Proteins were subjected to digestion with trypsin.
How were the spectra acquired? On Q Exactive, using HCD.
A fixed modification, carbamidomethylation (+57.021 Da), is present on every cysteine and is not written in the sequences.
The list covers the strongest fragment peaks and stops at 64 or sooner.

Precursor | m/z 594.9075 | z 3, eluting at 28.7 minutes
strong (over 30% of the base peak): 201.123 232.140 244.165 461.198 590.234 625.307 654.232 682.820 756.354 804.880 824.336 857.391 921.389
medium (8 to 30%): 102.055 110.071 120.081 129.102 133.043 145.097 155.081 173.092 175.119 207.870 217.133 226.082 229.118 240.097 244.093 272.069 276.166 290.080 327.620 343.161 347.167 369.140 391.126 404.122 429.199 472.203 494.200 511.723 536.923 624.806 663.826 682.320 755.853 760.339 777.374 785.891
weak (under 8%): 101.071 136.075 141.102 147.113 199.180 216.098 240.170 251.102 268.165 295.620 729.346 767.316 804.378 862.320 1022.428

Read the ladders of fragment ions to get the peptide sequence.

The precursor at m/z 594.9075, charge 3+, has a neutral mass of 1781.701 Da.

For the y series, read from the C-terminus and start from water plus a proton (19.018):
y1 175.119: +156.101 = R
y2 232.140: +57.021 = G
y3 347.167: +115.027 = possibly D
y4 494.200: +147.033 = M(+15.99)
y5 654.232: +160.032 = C(+57.02)
y6 767.316: +113.084 = L/I
y7 824.336: +57.020 = G
y8 921.389: +97.053 = P
y9 1022.428: +101.039 = T
Gap between the last y ion and the whole peptide (MH+): 760.28 = a gap, not read here

From the N-terminus, the b series, with one proton (1.007) as its origin:
b2 229.118: +228.111 = possibly D + L/I, or E + V, or M + P (order not shown)
b3 343.161: +114.043 = N
b4 472.203: +129.042 = E
b? 862.320: +390.117 = a gap, not read here

b 472.203 plus y 1022.428 differs from the neutral mass plus two protons by 289.08 = possibly C(+57.02) + E (order not shown)

So far the sequence reads <228.111>NE<289.08>TPGLCM(ox)<115.027>GR, with masses in place of the unread parts. I and L are not distinguished.

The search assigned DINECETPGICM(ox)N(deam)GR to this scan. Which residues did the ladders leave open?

DI accounts for the 228.111 gap (calc. 228.111).
C(cam)E accounts for the 289.08 gap (calc. 289.073).
N(deam) accounts for the 115.027 gap (calc. 115.027).
The peptide's calculated mass is 1781.702 Da.

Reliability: very strong, 99%
Matched peaks: Imm-E 102.055; Imm-C(cam) 133.043; y1 175.119; a2 201.123; b2 229.118; y2 232.140; internal-PGI 268.165; y5-CH4SO++ 295.620; y5++ 327.620; b3 343.161; y3 347.167; internal-CET 391.126; internal-NEC 404.122; y8-CH4SO++ 429.199; y8++ 461.198; b4 472.203; y4 494.200; y9++ 511.723; y5-CH4SO 590.234; y5 654.232; y7-CH4SO 760.339; y6 767.316; y7 824.336; y8-CH4SO 857.391; b7 862.320; y8 921.389; y9 1022.428